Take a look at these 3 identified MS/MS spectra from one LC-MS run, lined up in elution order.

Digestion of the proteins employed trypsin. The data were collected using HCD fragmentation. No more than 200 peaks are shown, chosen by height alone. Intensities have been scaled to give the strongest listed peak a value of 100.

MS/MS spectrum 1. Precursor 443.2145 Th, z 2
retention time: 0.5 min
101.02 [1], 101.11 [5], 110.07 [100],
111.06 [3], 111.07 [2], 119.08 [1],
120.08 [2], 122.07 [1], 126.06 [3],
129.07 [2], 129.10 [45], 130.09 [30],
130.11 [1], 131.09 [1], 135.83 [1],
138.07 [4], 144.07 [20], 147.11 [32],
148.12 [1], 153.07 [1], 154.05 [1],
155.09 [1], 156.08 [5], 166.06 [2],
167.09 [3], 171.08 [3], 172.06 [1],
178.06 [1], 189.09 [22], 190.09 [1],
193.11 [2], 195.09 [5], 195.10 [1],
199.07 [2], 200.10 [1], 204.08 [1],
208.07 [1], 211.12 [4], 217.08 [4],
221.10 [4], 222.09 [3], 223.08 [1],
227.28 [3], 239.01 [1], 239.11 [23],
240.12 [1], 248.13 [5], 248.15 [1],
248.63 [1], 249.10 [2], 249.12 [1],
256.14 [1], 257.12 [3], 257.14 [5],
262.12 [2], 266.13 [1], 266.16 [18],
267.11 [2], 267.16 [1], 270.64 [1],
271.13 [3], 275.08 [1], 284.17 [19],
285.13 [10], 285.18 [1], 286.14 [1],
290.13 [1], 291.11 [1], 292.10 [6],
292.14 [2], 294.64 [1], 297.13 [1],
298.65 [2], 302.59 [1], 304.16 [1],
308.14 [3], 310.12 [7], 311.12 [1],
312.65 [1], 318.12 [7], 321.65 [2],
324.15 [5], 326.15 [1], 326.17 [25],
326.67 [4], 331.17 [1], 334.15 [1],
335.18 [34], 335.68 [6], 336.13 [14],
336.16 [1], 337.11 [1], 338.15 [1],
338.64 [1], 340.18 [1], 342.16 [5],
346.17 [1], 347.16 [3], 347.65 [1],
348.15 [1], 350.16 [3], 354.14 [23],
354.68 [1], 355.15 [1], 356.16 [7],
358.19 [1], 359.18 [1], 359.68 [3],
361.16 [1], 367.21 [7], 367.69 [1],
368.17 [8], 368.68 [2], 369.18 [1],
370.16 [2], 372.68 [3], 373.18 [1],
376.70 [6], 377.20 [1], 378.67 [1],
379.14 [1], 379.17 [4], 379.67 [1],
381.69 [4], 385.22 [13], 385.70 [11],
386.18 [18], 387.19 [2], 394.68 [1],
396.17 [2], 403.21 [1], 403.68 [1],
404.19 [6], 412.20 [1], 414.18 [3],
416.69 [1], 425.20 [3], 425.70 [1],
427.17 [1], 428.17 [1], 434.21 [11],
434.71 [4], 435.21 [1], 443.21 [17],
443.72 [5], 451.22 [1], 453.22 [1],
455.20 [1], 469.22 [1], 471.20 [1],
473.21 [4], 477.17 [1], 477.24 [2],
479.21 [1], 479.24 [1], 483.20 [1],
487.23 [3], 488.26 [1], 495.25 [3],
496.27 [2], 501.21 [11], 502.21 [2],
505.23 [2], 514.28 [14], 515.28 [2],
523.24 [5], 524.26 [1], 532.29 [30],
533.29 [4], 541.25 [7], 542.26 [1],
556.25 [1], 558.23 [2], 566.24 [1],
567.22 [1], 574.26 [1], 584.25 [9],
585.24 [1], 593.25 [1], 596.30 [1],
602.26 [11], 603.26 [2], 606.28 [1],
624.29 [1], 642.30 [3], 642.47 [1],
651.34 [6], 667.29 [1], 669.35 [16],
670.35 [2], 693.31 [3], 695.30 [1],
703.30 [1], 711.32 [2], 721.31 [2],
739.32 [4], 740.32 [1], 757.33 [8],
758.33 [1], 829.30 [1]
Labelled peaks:
101.11	immonium K
110.07	immonium H
111.07	immonium H iso1
120.08	immonium F
129.10	y1-H2O
130.09	y1-NH3
130.11	y1-H2O iso1
131.09	y1-NH3 iso1
147.11	y1
148.12	y1 iso1
189.09	a2
190.09	a2 iso1
199.07	b2-H2O
211.12	internal TH-CO
217.08	b2
221.10	internal TH-H2O
239.11	internal TH
240.12	internal TH iso1
249.12	internal FT
257.14	internal HF-CO
266.16	y2-H2O
267.16	y2-H2O iso1
284.17	y2
285.13	internal HF
285.18	y2 iso1
286.14	internal HF iso1
326.15	a3
326.17	y5-H2O++
326.67	y5-H2O++ iso1
335.18	y5++
335.68	y5++ iso1
336.13	b3-H2O
354.14	b3
355.15	b3 iso1
361.16	b6-H2O++
367.21	y3-H2O
368.17	internal THF-H2O
369.18	internal THF-H2O iso1
370.16	b6++
376.70	y6-H2O++
377.20	y6-H2O++ iso1
385.22	y3
385.70	y6++
386.18	internal THF
387.19	internal THF iso1
434.21	precursor-H2O++
434.71	precursor-H2O++ iso1
435.21	precursor-H2O++ iso2
443.21	precursor++
443.72	precursor++ iso1
473.21	a4
483.20	b4-H2O
487.23	internal THFT
501.21	b4
502.21	b4 iso1
514.28	y4-H2O
515.28	y4-H2O iso1
523.24	internal HFTH
532.29	y4
533.29	y4 iso1
574.26	a5
584.25	b5-H2O
602.26	b5
603.26	b5 iso1
651.34	y5-H2O
669.35	y5
670.35	y5 iso1
711.32	a6
721.31	b6-H2O
739.32	b6
740.32	b6 iso1
Putative IDs:
  DTHFTHK - 99%

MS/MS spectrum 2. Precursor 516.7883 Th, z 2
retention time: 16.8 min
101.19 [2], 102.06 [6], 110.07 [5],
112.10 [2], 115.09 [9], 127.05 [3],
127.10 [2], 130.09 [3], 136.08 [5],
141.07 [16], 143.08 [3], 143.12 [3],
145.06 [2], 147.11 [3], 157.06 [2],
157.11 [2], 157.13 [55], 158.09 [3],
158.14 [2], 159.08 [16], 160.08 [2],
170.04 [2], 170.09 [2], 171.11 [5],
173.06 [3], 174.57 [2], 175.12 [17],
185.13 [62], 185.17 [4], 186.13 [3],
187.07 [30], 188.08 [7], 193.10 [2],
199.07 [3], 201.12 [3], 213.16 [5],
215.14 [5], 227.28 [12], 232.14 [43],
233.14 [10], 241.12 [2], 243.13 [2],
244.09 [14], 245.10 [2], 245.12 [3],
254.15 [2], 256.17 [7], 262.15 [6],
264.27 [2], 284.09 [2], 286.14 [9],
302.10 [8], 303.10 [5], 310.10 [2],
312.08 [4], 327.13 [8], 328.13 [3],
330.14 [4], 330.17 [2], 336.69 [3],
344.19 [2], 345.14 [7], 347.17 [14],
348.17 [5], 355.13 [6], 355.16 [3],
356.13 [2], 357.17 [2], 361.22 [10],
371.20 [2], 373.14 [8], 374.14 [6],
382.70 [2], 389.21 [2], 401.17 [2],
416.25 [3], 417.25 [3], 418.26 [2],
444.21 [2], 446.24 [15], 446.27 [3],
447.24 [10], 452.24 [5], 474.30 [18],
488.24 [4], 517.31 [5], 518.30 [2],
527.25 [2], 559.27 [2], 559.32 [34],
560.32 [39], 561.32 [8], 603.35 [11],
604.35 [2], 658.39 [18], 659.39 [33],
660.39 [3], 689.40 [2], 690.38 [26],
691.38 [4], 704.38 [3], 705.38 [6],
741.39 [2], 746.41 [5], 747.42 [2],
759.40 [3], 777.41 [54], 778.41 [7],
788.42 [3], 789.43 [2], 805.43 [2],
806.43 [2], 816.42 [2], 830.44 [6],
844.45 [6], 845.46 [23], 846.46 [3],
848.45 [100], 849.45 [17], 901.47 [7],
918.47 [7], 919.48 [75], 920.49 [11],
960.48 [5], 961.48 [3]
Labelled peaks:
102.06	immonium E
115.09	internal AA-CO
141.07	internal AS-H2O
143.08	internal AA
157.11	y1-H2O
157.13	a2
158.09	y1-NH3
158.14	a2 iso1
159.08	internal AS
160.08	internal AS iso1
175.12	y1
185.13	b2
185.17	internal LV-CO
186.13	b2 iso1
213.16	internal LV
215.14	internal EL-CO
243.13	internal EL
245.12	y2-NH3
256.17	b3
262.15	y2
330.17	internal SEL
336.69	y6-H2O++
344.19	y3-NH3
361.22	y3
389.21	y7++
474.30	y4
559.27	b6
603.35	y5
604.35	y5 iso1
690.38	y6
691.38	y6 iso1
759.40	y7-H2O
777.41	y7
778.41	y7 iso1
830.44	y8-H2O
848.45	y8
849.45	y8 iso1
901.47	y9-H2O
919.48	y9
920.49	y9 iso1
Putative IDs:
  IAASSELVSR - 99%

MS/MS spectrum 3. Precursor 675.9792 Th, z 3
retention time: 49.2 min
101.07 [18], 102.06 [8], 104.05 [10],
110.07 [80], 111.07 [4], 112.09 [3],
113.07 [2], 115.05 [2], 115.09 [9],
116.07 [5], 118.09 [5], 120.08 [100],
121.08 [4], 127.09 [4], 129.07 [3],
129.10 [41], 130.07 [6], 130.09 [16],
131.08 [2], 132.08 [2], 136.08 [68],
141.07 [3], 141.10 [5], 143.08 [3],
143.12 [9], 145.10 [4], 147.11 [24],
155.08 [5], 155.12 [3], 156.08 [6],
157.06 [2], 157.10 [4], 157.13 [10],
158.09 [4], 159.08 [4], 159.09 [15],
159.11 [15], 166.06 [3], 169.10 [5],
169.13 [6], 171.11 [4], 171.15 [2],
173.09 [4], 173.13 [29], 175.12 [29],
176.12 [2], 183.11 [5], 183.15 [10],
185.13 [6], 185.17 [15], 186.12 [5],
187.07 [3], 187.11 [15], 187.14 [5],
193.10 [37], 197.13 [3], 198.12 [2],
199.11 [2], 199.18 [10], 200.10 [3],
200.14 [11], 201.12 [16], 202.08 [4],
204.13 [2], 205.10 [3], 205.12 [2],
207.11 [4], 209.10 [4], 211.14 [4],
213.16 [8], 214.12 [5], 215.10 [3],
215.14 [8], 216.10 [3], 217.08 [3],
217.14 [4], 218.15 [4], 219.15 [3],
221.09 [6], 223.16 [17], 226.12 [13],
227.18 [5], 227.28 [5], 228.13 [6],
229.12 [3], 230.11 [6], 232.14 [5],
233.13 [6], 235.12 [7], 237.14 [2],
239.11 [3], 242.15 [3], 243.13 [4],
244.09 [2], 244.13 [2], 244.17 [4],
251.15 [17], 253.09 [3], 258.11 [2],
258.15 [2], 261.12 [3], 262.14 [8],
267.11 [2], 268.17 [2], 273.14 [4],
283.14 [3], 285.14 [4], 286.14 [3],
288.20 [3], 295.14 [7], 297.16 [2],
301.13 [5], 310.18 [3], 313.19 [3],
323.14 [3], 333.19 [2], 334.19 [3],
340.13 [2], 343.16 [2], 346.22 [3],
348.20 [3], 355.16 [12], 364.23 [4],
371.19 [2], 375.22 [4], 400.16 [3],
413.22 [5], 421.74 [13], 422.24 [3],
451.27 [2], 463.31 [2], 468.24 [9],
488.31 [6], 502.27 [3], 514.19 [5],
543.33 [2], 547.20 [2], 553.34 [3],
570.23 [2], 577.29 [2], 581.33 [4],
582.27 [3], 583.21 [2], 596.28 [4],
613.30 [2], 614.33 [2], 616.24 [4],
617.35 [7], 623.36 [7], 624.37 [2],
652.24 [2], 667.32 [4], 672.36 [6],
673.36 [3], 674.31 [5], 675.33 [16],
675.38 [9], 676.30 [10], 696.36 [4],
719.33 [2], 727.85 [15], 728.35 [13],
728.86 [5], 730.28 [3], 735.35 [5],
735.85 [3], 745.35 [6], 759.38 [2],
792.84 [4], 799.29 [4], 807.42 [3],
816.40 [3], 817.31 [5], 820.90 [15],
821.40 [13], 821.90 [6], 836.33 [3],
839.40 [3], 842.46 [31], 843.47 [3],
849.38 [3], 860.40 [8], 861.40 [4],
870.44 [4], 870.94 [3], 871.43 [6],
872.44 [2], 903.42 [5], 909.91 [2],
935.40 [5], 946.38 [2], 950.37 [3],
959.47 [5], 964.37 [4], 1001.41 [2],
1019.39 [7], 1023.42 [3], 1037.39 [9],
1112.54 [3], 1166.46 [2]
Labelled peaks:
101.07	immonium Q
102.06	immonium E
110.07	immonium H
111.07	immonium H iso1
120.08	immonium F
121.08	immonium F iso1
129.10	y1-H2O
130.09	y1-NH3
136.08	immonium Y
147.11	y1
193.10	a2
221.09	b2
244.13	y2-H2O
262.14	y2
340.13	internal SDH
355.16	internal PQE
371.19	internal QEL
375.22	y3
413.22	y7-NH3++
421.74	y7++
422.24	y7++ iso1
468.24	internal PQEL
488.31	y4
581.33	internal PQELL
617.35	y5
696.36	internal PQELLD
836.33	b7
842.46	y7
843.47	y7 iso1
903.42	y15++
950.37	b8
1019.39	b9-H2O
1037.39	b9
1166.46	b10-H2O
Putative IDs:
  GYFSDHENSFPQELLDK - 99%